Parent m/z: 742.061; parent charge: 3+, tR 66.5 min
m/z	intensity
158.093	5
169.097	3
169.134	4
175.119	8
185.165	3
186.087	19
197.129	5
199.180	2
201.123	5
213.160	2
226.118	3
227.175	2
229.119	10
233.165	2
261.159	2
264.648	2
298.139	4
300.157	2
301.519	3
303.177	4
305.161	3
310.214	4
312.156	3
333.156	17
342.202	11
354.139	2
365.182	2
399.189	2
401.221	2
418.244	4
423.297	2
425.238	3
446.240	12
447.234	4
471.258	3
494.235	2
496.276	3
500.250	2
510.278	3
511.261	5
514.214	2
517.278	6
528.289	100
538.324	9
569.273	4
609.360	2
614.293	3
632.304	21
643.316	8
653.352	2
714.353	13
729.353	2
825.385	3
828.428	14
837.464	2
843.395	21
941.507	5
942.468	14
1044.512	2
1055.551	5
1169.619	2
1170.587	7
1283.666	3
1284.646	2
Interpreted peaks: 158.093 = a2, 169.134 = internal PV-CO, 175.119 = y1, 185.165 = internal VI-CO, 186.087 = b2, 197.129 = internal PV, 199.180 = internal IL-CO, 201.123 = internal LD-CO, 213.160 = internal VI, 226.118 = internal PQ, 227.175 = internal IL, 229.119 = internal LD, 233.165 = internal FI-CO, 261.159 = internal FI, 264.648 = y5^2+, 300.157 = internal IAD, 303.177 = y3, 305.161 = a3, 310.214 = internal PVI, 312.156 = internal DPV, 333.156 = b3, 342.202 = internal ILD, 418.244 = a4, 423.297 = internal PVIL, 425.238 = internal DPVI, 446.240 = b4, 511.261 = y5-NH3, 517.278 = b5, 528.289 = y5, 538.324 = internal PVILD, 614.293 = b6-H2O, 632.304 = b6, 643.316 = y6, 714.353 = y7, 729.353 = b7, 825.385 = y8-H2O, 828.428 = b8, 843.395 = y8, 941.507 = b9, 942.468 = y9, 1055.551 = y10, 1169.619 = b11, 1283.666 = y12
Potential peptides:
#1 (+57.02)-AGFIADPVILDLVEADPQGAR	75%
#2 anything else	25%

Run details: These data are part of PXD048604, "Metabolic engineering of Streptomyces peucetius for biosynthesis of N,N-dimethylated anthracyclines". The origin of the sample is Streptomyces peucetius subsp. caesius. Protease used: trypsin. The instrument was Q Exactive HF, and the fragmentation method was HCD.